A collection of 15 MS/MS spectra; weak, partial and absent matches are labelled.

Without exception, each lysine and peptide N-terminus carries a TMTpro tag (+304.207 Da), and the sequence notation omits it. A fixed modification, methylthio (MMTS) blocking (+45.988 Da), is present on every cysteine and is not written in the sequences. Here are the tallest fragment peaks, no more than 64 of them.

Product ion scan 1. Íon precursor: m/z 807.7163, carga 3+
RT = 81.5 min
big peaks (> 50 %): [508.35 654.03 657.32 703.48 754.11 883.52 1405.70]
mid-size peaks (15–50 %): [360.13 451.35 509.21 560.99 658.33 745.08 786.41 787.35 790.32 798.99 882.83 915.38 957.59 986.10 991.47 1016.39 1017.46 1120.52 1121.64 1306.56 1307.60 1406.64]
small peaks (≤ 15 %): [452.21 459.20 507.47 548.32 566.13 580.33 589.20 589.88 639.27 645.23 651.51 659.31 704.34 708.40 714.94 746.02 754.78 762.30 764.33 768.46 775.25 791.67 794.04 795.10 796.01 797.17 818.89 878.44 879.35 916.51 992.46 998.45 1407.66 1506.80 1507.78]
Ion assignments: 451.35 y1+, 508.35 y2+, 657.32 y3+, 786.41 y4+, 915.38 y5+, 1016.39 y6+, 651.51 y9++, 878.44 b5+, 991.47 b6+, 1120.52 b7+, 560.99 b7++, 589.20 b8++, 1306.56 b9+, 654.03 b9++, 1405.70 b10+, 703.48 b10++, 1506.80 b11+, 754.11 b11++, 882.83 b13++, 957.59 b14++, 986.10 b15++, 639.27 y3-H2O+, 768.46 y4-H2O+, 998.45 y6-H2O+, 580.33 b8-H2O++, 745.08 b11-H2O++, 452.21 y1+ isotope, 509.21 y2+ isotope, 658.33 y3+ isotope, 787.35 y4+ isotope, 916.51 y5+ isotope, 992.46 b6+ isotope, 1017.46 y6+ isotope, 1121.64 b7+ isotope, 1307.60 b9+ isotope, 1406.64 b10+ isotope, 1507.78 b11+ isotope
Sequence: DIDDDLEGEVTEECGK
Estimated confidence: 99%
Could also be: none
Elemental formula: C87[13C]14H163N19[15N]4O40S2
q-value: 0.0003

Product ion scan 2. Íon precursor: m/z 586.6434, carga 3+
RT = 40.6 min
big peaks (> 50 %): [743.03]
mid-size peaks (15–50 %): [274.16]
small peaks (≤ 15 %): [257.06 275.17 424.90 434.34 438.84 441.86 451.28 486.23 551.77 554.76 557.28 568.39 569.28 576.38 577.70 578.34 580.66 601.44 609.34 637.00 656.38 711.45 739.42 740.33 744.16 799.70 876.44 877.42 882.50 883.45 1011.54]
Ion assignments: 274.16 y2+, 656.38 y6+, 882.50 y8+, 441.86 y8++, 576.38 b3+, 739.42 b4+, 876.44 b5+, 438.84 b5++, 551.77 b7++, 601.44 b8++, 637.00 b9++, 743.03 b11++, 740.33 b4+ isotope, 877.42 b5+ isotope, 883.45 y8+ isotope
Sequence: EAAYHPEVAPDVR
Estimated confidence: 99%
Could also be: none
Elemental formula: C72[13C]7H121N19[15N]2O24
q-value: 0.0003

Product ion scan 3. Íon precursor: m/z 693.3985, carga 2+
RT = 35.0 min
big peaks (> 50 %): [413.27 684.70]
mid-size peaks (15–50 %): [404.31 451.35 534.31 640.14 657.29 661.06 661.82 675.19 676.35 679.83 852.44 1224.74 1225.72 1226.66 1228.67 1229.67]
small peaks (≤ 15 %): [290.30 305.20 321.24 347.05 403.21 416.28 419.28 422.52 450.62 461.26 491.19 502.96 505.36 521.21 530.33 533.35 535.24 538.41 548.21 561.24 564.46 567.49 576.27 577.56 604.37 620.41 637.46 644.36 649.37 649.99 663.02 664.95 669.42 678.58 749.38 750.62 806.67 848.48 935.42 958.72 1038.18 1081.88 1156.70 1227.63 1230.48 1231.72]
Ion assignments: 451.35 y1+, 538.41 y2+, 637.46 y3+, 852.44 y6+, 419.28 b1+, 534.31 b2+, 749.38 b5+, 848.48 b6+, 935.42 b7+, 620.41 y3-NH3+, 684.70 precursor-H2O++, 535.24 b2+ isotope
Sequence: NDGSAVSK
Estimated confidence: 98%
Could also be: none
Elemental formula: C46[13C]14H102N12[15N]4O20
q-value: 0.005

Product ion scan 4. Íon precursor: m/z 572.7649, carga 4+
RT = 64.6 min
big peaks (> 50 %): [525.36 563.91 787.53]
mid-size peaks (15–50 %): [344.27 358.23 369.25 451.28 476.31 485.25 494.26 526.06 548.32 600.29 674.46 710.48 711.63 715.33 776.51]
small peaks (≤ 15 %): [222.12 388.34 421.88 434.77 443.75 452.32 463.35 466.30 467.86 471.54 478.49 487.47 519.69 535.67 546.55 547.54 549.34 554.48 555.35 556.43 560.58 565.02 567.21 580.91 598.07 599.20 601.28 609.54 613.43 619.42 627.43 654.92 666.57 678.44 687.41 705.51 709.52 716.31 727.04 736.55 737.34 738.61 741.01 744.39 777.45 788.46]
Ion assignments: 451.28 y1+, 600.29 y2+, 737.34 y3+, 369.25 y3++, 674.46 y8++, 787.53 y10++, 525.36 y10+++, 715.33 b3+, 535.67 b6++, 666.57 b8++, 741.01 b9++, 776.51 b10++, 563.91 b11+++, 687.41 a3+, 358.23 b3++ or y6+++, 452.32 y1+ isotope, 601.28 y2+ isotope, 716.31 b3+ isotope
Sequence: SWHPEEFNCAHCK
Estimated confidence: 99%
Could also be: none
Elemental formula: C87[13C]14H148N22[15N]4O26S4
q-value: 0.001

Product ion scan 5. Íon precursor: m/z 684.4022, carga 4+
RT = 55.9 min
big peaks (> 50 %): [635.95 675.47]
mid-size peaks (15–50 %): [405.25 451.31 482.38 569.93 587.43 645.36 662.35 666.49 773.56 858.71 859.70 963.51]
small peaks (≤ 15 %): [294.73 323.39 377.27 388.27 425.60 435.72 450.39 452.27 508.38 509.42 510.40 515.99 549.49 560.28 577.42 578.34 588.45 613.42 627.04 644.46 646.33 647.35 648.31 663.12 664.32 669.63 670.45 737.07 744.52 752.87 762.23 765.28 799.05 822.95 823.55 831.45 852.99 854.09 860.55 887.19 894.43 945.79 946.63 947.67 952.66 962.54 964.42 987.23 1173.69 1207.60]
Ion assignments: 451.31 y1+, 294.73 y2++, 645.36 y3+, 323.39 y3++, 744.52 y4+, 831.45 y5+, 962.54 y6+, 799.05 y12++, 569.93 b5++, 675.47 b7++, 773.56 b9++, 822.95 b10++, 887.19 b11++, 952.66 b12++, 635.95 y9-H2O++, 452.27 y1+ isotope, 646.33 y3+ isotope
Sequence: KISSNPNPVVQMSVGHK
Estimated confidence: 99%
Could also be: none
Elemental formula: C102[13C]21H207N27[15N]6O33S
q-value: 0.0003

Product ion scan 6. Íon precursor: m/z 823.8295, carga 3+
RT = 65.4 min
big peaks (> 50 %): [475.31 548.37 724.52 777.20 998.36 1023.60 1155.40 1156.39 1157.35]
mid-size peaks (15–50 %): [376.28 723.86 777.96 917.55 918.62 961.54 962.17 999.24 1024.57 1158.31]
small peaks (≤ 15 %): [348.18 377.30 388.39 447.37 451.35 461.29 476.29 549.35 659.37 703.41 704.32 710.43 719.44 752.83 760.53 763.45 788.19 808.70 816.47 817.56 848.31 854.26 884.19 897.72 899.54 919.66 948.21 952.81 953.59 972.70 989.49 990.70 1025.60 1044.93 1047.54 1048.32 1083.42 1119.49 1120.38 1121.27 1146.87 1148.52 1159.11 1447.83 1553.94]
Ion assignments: 451.35 y1+, 548.37 y2+, 763.45 y4+, 1023.60 y6+, 777.20 y8++, 884.19 y10++, 998.36 y12++, 1047.54 y13++, 376.28 b1+, 475.31 b2+, 703.41 b4+, 816.47 b5+, 917.55 b6+, 723.86 b8++, 854.26 b10++, 897.72 b11++, 961.54 b12++, 659.37 y3-NH3+, 719.44 y7-H2O++, 899.54 b6-H2O+, 952.81 b12-H2O++, 348.18 a1+, 447.37 a2+, 989.49 y12-NH3++ or y12-H2O++, 377.30 b1+ isotope, 476.29 b2+ isotope, 549.35 y2+ isotope, 704.32 b4+ isotope, 817.56 b5+ isotope, 918.62 b6+ isotope, 1024.57 y6+ isotope
Sequence: AVPMLTPKPYSQPK
Estimated confidence: 99%
Could also be: none
Elemental formula: C96[13C]21H192N20[15N]6O28S
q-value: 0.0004

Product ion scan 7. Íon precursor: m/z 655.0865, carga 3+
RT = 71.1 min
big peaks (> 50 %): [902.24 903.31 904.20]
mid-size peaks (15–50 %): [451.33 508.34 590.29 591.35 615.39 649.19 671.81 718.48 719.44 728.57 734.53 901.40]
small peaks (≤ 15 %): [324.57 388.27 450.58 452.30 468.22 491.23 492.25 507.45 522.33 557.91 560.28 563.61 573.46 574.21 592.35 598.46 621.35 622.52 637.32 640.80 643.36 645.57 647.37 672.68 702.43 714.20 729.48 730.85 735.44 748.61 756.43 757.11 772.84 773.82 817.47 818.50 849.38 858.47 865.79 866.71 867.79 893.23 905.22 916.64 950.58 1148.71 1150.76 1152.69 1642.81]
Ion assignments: 451.33 y1+, 508.34 y2+, 621.35 y3+, 734.53 y4+, 849.38 y5+, 950.58 y6+, 468.22 b1+, 507.45 b3++, 557.91 b4++, 615.39 b5++, 671.81 b6++, 728.57 b7++, 757.11 b8++, 491.23 y2-NH3+, 719.44 b7-H2O++, 649.19 precursor-H2O+++, 452.30 y1+ isotope, 622.52 y3+ isotope, 735.44 y4+ isotope
Sequence: YKITDIIGK
Estimated confidence: 99%
Could also be: none
Elemental formula: C73[13C]21H158N14[15N]6O23
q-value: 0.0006

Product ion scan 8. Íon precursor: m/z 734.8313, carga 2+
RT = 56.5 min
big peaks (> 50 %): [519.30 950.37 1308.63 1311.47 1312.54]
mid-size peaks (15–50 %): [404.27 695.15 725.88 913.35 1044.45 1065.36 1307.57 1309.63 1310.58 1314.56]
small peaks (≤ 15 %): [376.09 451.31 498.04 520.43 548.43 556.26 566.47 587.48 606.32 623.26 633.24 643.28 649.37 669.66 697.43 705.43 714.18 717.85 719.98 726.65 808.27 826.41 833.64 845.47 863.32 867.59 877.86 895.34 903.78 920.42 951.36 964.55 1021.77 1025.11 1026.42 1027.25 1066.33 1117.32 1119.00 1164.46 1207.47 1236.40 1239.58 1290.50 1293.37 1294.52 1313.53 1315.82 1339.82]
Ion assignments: 556.26 y4+, 643.28 y5+, 863.32 y7+, 950.37 y8+, 1065.36 y9+, 404.27 b1+, 519.30 b2+, 606.32 b3+, 826.41 b5+, 913.35 b6+, 1044.45 b7+, 1207.47 b8+, 1294.52 b9+, 808.27 b5-H2O+, 895.34 b6-H2O+, 1026.42 b7-H2O+, 725.88 precursor-H2O++, 520.43 b2+ isotope, 951.36 y8+ isotope, 1027.25 b7-H2O+ isotope, 1066.33 y9+ isotope
Sequence: VDSCASMYSR
Estimated confidence: 99%
Could also be: none
Elemental formula: C53[13C]7H98N14[15N]2O20S3
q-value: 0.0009

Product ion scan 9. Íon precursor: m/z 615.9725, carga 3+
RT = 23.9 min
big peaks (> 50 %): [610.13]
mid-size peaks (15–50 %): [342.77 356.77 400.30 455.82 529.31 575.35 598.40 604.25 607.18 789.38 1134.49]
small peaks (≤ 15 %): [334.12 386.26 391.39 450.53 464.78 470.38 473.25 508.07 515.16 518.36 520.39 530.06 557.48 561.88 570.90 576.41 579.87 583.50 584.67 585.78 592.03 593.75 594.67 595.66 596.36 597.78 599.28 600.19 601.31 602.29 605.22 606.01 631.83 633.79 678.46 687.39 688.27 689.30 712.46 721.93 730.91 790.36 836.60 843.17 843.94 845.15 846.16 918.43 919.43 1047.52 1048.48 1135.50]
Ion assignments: 386.26 y3+, 473.25 y4+, 601.31 y5+, 688.27 y6+, 789.38 y7+, 918.43 y8+, 1047.52 y9+, 1134.49 y10+, 518.36 b2+, 575.35 b3+, 712.46 b4+, 356.77 b4++, 400.30 b5++, 464.78 b6++, 529.31 b7++, 579.87 b8++, 687.39 b10++, 730.91 b11++, 836.60 b13++, 570.90 b8-H2O++, 610.13 precursor-H2O+++, 576.41 b3+ isotope, 602.29 y5+ isotope, 689.30 y6+ isotope, 790.36 y7+ isotope, 919.43 y8+ isotope, 1048.48 y9+ isotope, 1135.50 y10+ isotope
Sequence: VNGHSEETSQSPNR
Estimated confidence: 99%
Could also be: none
Elemental formula: C68[13C]7H121N23[15N]2O29
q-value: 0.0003

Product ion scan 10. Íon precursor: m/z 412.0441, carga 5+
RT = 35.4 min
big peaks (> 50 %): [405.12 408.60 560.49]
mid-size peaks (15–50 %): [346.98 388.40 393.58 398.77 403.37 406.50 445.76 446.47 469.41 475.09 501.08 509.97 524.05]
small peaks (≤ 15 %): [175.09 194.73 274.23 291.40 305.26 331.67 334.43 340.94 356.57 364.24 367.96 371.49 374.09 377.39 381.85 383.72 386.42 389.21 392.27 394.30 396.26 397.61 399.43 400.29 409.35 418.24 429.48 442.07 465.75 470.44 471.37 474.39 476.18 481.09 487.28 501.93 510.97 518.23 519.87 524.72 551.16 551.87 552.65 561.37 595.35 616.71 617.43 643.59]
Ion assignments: 175.09 y1+, 274.23 y2+, 388.40 y3+, 487.28 y4+, 377.39 y6++, 445.76 y7++, 509.97 y8++, 560.49 y9++, 374.09 y9+++, 616.71 y10++, 392.27 b1+, 481.09 b7+++, 364.24 a1+, 469.41 b3++ or y4-H2O+, 408.60 precursor-H2O^5, 389.21 y3+ isotope
Sequence: SKLTQHHEVNVR
Estimated confidence: 99%
Could also be: none
Elemental formula: C77[13C]14H152N24[15N]4O25
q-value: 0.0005

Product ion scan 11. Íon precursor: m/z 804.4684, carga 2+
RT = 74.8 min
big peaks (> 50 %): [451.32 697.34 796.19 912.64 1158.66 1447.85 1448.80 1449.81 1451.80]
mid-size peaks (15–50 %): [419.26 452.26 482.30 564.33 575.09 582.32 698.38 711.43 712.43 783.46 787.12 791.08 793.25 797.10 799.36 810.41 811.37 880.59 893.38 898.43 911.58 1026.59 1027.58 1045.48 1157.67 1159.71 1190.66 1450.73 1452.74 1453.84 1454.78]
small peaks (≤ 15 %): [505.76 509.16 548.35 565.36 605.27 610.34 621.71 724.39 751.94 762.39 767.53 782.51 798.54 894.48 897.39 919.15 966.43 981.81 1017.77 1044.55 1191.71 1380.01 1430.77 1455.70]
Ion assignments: 451.32 y1+, 711.43 y3+, 798.54 y4+, 911.58 y5+, 1026.59 y6+, 419.26 b1+, 582.32 b2+, 697.34 b3+, 810.41 b4+, 897.39 b5+, 1044.55 b6+, 1157.67 b7+, 564.33 y2+ or b2-H2O+, 452.26 y1+ isotope, 698.38 b3+ isotope, 712.43 y3+ isotope
Sequence: NYDLSFLK
Estimated confidence: 99%
Could also be: none
Elemental formula: C63[13C]14H120N12[15N]4O20
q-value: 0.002

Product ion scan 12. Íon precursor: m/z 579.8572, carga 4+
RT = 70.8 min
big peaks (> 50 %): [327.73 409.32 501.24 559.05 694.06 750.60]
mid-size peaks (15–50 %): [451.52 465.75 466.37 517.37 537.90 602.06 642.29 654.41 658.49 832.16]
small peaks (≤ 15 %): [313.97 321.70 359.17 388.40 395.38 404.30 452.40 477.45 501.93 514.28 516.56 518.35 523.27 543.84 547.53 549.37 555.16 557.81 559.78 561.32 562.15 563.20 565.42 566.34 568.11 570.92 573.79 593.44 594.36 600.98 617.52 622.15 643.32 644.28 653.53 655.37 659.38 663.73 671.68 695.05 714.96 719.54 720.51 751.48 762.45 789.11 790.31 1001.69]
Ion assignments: 642.29 y6+, 537.90 y7++, 602.06 y8++, 658.49 y9++, 694.06 y10++, 750.60 y11++, 832.16 y12++, 404.30 b1+, 517.37 b2+, 654.41 b3+, 327.73 b3++, 409.32 b4++, 465.75 b5++, 1001.69 b6+, 557.81 b7++, 622.15 b8++, 559.05 b9+++, 518.35 b2+ isotope, 643.32 y6+ isotope, 655.37 b3+ isotope
Sequence: VLHYLAIQKPADLAR
Estimated confidence: 99%
Could also be: none
Elemental formula: C95[13C]14H180N24[15N]4O26
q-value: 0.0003

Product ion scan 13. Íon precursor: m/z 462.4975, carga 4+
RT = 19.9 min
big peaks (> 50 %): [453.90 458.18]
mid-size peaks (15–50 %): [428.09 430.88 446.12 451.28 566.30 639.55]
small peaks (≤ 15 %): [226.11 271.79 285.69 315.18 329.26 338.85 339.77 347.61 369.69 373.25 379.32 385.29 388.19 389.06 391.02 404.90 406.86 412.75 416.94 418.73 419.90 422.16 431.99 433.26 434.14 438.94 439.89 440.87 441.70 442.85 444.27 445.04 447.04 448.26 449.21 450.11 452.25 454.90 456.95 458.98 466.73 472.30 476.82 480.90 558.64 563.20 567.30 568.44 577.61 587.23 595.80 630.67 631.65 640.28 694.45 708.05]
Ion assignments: 451.28 y1+, 566.30 y2+, 694.45 y3+, 639.55 y9++, 433.26 b1+, 285.69 b2++, 329.26 b3++, 476.82 b6++, 577.61 b8++, 385.29 b8+++, 428.09 b9+++, 347.61 y3++ or b7+++, 458.18 precursor-H2O++++, 434.14 b1+ isotope, 452.25 y1+ isotope, 567.30 y2+ isotope
Sequence: QHSSAHSNQDK
Estimated confidence: 98%
Could also be: none
Elemental formula: C64[13C]14H125N21[15N]4O26
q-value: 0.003

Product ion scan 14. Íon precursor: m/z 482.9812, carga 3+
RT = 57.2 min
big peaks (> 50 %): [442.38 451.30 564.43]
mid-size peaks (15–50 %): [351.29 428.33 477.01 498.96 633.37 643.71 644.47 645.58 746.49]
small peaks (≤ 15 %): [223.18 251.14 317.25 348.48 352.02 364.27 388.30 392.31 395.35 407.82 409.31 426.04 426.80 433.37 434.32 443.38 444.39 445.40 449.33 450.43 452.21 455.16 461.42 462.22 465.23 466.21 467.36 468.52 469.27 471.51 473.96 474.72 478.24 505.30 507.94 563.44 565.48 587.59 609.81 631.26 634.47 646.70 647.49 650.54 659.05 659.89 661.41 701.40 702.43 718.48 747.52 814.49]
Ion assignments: 451.30 y1+, 564.43 y2+, 701.40 y3+, 351.29 y3++, 814.49 y4+, 407.82 y4++, 392.31 b1+, 505.30 b2+, 633.37 b3+, 746.49 b4+, 442.38 b5++, 498.96 b6++, 434.32 y1-NH3+, 477.01 precursor-H2O+++, 452.21 y1+ isotope, 565.48 y2+ isotope, 634.47 b3+ isotope, 702.43 y3+ isotope, 747.52 b4+ isotope
Sequence: SLQLHLK
Estimated confidence: 99%
Could also be: none
Elemental formula: C54[13C]14H117N13[15N]4O16
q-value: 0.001

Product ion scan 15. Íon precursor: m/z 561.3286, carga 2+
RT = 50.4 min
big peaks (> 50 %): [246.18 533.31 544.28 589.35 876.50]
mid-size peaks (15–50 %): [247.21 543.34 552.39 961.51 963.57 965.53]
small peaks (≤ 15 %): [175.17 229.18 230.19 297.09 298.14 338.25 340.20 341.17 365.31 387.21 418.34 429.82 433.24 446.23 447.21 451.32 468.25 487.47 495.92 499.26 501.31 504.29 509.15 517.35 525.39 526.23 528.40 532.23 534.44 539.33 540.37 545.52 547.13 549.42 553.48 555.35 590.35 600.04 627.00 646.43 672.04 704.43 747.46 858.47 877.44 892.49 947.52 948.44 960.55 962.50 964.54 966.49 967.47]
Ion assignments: 175.17 y1+, 246.18 y2+, 589.35 y5+, 704.43 y6+, 418.34 b1+, 533.31 b2+, 646.43 b3+, 747.46 b4+, 876.50 b5+, 947.52 b6+, 229.18 y2-NH3+, 858.47 b5-H2O+, 552.39 precursor-H2O++, 534.44 b2+ isotope, 590.35 y5+ isotope, 877.44 b5+ isotope, 948.44 b6+ isotope
Sequence: IDLTEAR
Estimated confidence: 65%
Could also be: LDLTEAR [30%]
Leucine and isoleucine cannot be told apart here.

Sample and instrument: The sample under study is from Homo sapiens. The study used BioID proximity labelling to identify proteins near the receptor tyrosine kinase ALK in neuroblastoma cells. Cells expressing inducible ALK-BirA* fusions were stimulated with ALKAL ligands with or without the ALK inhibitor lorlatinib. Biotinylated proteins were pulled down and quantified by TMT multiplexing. Sample details: strain: neuroblastoma cell line expressing inducible ALK-BirA*; material: cells; extract: streptavidin pull-down of biotinylated proteins. Digestion enzyme: trypsin. Acquired on Orbitrap Fusion Lumos with CID. MS2 resolution: low (0.5 m/z tolerance).